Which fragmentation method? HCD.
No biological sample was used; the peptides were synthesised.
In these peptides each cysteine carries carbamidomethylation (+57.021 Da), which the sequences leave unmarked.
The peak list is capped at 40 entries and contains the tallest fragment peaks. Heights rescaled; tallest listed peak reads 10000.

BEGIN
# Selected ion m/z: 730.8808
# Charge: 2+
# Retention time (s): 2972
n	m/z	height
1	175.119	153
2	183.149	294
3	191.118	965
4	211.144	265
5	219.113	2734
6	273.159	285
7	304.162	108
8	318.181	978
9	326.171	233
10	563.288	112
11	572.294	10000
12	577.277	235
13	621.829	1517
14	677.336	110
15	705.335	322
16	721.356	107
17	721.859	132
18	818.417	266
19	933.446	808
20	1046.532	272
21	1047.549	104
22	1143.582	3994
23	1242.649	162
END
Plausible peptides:
* AFVPIDLQCIER [99%]
Modifications: only the fixed ones
Precursor mass error: -1.6 ppm
Explained intensity: 97%
Cleavages seen: 9 of 11
Neutral mass: 1459.747 Da
Stretches of unproven order: A1-F2, C9-I10
Peaks accounted for:
m/z 175.119: y1
m/z 183.149: internal PI-CO
m/z 191.118: a2
m/z 211.144: internal PI
m/z 219.113: b2
m/z 304.162: y2
m/z 318.181: b3
m/z 326.171: internal PID
m/z 563.288: y9-H2O^2
m/z 572.294: y9^2
m/z 577.277: y4
m/z 621.829: y10^2
m/z 705.335: y5
m/z 818.417: y6
m/z 933.446: y7
m/z 1046.532: y8
m/z 1143.582: y9
m/z 1242.649: y10